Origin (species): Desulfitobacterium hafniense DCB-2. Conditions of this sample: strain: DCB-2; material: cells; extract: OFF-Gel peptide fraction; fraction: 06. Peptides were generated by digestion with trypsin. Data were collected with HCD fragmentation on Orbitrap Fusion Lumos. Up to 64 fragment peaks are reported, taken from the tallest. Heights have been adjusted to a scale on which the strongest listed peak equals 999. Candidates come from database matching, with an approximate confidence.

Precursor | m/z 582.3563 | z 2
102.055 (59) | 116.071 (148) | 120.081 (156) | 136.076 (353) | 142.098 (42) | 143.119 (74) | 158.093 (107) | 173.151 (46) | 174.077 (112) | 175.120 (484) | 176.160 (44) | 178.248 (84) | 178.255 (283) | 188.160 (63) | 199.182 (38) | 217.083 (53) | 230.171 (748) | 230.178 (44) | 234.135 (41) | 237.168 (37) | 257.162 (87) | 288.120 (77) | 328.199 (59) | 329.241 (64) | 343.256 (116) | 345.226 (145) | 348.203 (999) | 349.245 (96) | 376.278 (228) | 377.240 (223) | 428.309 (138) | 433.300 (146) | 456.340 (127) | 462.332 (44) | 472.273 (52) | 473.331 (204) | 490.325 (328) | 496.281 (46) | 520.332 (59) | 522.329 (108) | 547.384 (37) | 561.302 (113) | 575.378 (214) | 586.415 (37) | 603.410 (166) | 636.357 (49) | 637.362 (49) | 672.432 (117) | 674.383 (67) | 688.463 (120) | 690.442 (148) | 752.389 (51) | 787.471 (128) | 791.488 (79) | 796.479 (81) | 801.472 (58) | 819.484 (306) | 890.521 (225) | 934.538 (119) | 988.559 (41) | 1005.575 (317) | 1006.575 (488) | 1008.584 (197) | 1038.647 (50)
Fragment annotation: {"immonium E": 102.055, "immonium F": 120.081, "y1-NH3+": 158.093, "y1+": 175.120, "intact tag": 230.171, "y2-NH3+": 257.162, "SEA internal": 288.120, "y3-NH3+": 328.199, "y3+": 345.226, "a1+": 349.245, "b1+": 377.240, "a2+": 462.332, "b2+": 490.325, "y5+": 561.302, "b3+": 603.410, "b4-H2O+": 672.432, "y6+": 674.383, "b4+": 690.442, "y7+": 787.471, "a5+": 791.488, "b5-H2O+": 801.472, "b5+": 819.484, "b6+": 890.521}
Peptide: [TMT6plex]-FLISEAVR 99%
Mods: a TMT 6/10/11-plex tag on the N-terminus
Chemical formula: C51[13C]4H91N12[15N]O14
Explained intensity: 42%
Bonds covered: 7 of 7
Species: Desulfitobacterium hafniense
Stretches of unproven order: none